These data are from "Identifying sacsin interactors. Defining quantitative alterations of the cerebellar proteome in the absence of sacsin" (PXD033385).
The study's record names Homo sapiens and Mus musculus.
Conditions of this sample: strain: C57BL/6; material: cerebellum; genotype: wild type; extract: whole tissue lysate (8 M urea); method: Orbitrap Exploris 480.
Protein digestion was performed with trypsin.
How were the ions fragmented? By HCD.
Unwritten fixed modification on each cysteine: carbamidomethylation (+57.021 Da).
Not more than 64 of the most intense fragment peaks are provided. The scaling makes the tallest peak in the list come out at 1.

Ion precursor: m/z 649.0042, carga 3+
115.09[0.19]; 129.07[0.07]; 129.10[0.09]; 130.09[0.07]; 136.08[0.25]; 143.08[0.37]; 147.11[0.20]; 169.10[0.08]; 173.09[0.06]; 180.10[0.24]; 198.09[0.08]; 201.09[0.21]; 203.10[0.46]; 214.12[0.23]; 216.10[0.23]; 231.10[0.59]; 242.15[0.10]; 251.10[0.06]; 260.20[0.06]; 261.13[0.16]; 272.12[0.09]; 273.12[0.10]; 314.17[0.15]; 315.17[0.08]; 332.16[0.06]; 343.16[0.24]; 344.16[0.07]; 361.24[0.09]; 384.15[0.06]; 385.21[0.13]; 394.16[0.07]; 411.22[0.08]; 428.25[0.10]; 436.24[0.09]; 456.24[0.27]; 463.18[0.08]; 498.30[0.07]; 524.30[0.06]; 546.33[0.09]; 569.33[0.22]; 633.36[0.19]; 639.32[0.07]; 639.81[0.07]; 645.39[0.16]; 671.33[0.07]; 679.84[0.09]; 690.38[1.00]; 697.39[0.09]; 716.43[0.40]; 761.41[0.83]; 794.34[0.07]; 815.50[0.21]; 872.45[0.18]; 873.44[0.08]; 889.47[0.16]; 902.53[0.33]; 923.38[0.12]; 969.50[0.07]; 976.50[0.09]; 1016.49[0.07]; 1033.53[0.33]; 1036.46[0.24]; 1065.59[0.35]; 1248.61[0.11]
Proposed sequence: AAAELLQSQGSQAGGSQTLK
Match confidence: confident, 99%
Mods: none
Share of listed intensity explained: 60%
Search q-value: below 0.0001
Labelled peaks: y7+ 690.38 | y8+ 761.41 | b2+ 143.08 | y11+ 1033.53 | b5+ 456.24 | b4+ 343.16 | internal QS 216.10 | b3+ 214.12 | b6+ 569.33 | internal AE 201.09 | y1+ 147.11 | y6+ 633.36 | a2+ 115.09 | y9-NH3+ 872.45 | y9+ 889.47 | internal AEL 314.17 | internal AAEL 385.21 | y13+ 1248.61 | a5+ 428.25 | internal LQ 242.15 | internal SQG 273.12 | b7+ 697.39 | y14-H2O++ 679.84 | y1-H2O+ 129.10 | y10+ 976.50 | y3+ 361.24 | internal AAE 272.12 | y9-H2O++ 436.24 | a4+ 315.17 | internal QS-H2O 198.09 | y11-NH3+ 1016.49 | y1-NH3+ 130.09 | b10+ 969.50 | internal QSQ 344.16 | internal AG 129.07 | internal AE-CO 173.09 | y2+ 260.20
Probably co-isolated: TEYSVAVQTAVK [z=2] - b2+ 231.10 | b3+ 394.16 | y5+ 546.33 | y6+ 645.39 | y7+ 716.43 | y8+ 815.50 | y9+ 902.53 | y10+ 1065.59